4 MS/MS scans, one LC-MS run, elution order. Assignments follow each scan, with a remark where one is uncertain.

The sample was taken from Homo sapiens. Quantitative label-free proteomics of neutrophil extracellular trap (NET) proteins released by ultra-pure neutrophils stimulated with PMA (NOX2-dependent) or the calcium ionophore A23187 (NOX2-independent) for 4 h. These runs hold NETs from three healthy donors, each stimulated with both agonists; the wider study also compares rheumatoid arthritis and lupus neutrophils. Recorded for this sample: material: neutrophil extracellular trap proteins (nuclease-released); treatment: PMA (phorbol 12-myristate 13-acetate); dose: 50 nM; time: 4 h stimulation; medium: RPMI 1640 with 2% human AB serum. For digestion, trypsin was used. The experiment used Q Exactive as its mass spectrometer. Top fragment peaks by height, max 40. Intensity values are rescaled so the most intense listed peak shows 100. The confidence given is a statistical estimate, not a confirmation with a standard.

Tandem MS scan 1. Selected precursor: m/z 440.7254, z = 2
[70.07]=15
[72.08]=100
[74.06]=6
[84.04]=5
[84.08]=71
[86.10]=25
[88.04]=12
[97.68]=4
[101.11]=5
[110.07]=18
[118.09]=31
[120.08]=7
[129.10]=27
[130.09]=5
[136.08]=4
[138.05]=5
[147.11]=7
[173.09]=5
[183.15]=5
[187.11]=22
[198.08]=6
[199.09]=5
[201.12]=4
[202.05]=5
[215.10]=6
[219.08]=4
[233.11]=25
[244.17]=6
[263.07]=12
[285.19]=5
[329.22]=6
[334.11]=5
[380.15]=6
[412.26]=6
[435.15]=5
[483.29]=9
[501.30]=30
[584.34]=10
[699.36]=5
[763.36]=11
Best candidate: KTVTAM[+15.9949]DV
Confidence: 98%
Formula: C36H65N9O14S; Calculated monoisotopic mass: 879.4372 Da; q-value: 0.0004; Protein's organism: Homo sapiens; Specificity: one end was not made by the enzyme
Ion assignments: y1 118.09; y2 233.11; y3 380.15; b3 329.22; b5 501.30; b7 763.36; y2-H2O 215.10; b4-H2O 412.26; b5-H2O 483.29; b6-CH4SO 584.34; b7-CH4SO 699.36; a1 101.11; TA internal 173.09; TV internal 201.12; AM[+15.9949] internal 219.08; M[+15.9949]D internal 263.07; AM[+15.9949]D internal 334.11; TAM[+15.9949]D internal 435.15; imm V 72.08; imm T 74.06; imm K-NH3 84.08; imm D 88.04

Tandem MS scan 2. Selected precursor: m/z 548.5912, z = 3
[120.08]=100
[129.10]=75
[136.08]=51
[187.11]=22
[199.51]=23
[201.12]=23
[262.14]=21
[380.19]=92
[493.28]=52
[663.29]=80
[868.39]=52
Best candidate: IEHIMEDLDTNADK
Confidence: 90%
Formula: C68H110N18O27S; Calculated monoisotopic mass: 1642.7509 Da; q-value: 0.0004; Protein's organism: Homo sapiens; Specificity: one end was not made by the enzyme
Ion assignments: y2 262.14; y6 663.29; b3 380.19; b4 493.28; b7 868.39; y1-H2O 129.10

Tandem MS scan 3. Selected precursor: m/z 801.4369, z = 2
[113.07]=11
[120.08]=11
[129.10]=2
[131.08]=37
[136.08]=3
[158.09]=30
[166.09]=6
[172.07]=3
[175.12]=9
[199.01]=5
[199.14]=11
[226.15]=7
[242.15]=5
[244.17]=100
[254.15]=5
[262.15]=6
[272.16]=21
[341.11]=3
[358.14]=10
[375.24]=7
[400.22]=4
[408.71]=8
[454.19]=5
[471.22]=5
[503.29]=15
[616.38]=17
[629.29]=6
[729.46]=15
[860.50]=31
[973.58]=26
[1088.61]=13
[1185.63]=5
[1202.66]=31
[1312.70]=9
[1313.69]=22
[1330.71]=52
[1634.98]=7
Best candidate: [+57.0215]-TIQNDIMLLQLSR
Confidence: 50%
Ion assignments: y1 175.12; y2 262.15; y3 375.24; y4 503.29; y5 616.38; y6 729.46; y7 860.50; y8 973.58; y9 1088.61; y10 1202.66; y11 1330.71; b2 272.16; b3 400.22; b5 629.29; y1-NH3 158.09; y10-NH3 1185.63; y11-H2O 1312.70; y11-NH3 1313.69; b2-H2O 254.15; a1 131.08; a2 244.17; IQ internal 242.15; QND internal 358.14; IQND internal 471.22

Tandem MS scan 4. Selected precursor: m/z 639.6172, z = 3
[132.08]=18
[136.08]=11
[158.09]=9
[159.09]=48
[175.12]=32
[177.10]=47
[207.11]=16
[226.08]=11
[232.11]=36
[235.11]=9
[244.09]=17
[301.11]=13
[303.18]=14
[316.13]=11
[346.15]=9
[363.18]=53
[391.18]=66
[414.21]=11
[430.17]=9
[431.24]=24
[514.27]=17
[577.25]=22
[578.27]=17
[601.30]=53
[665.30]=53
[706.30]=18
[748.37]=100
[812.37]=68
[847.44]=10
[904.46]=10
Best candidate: [+57.0215]-FWWENEGVFSM[+15.9949]QQR
Confidence: 75%
Ion assignments: y1 175.12; y2 303.18; y3 431.24; y4 578.27; y5 665.30; y6 812.37; b2 391.18; b3 577.25; b4 706.30; y1-NH3 158.09; y3-NH3 414.21; y4-CH4SO 514.27; y5-CH4SO 601.30; y6-CH4SO 748.37; y7-CH4SO 847.44; y8-CH4SO 904.46; a1 177.10; a2 363.18; FS-CO internal 207.11; EN-H2O internal 226.08; FS internal 235.11; EN internal 244.09; NEG internal 301.11; WE internal 316.13; WEN internal 430.17; imm W 159.09